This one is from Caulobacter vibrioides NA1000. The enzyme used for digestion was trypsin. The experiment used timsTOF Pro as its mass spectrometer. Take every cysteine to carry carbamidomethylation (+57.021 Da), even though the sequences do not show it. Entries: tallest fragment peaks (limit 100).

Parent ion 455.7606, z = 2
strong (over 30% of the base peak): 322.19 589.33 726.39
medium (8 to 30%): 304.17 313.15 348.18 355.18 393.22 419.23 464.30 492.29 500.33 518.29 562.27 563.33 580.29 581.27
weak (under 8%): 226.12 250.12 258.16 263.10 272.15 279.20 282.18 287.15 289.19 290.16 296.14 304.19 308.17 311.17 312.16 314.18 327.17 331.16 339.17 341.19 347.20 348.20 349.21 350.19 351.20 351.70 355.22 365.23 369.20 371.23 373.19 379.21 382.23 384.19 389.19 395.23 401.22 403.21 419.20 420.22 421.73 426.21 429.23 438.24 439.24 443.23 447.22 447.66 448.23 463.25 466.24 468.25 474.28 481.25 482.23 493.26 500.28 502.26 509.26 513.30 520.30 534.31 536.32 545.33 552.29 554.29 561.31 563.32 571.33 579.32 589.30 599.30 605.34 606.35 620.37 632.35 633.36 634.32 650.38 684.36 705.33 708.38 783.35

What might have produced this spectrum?
ALHAVASNK 99%

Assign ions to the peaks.
348.18 -> y3; 518.29 -> y5; 589.33 -> y6; 726.39 -> y7; 322.19 -> b3; 393.22 -> b4; 492.29 -> b5; 563.33 -> b6; 331.16 -> y3-NH3; 401.22 -> y4-H2O; 500.28 -> y5-H2O; 708.38 -> y7-H2O; 355.18 -> y7-NH3^2; 304.17 -> b3-H2O; 474.28 -> b5-H2O; 632.35 -> b7-H2O; 464.30 -> a5; 308.17 -> HAV internal; 379.21 -> HAVA internal

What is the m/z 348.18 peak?
At m/z 348.18 the ion is y3, which denotes the last 3 residues (SNK), charge 1+.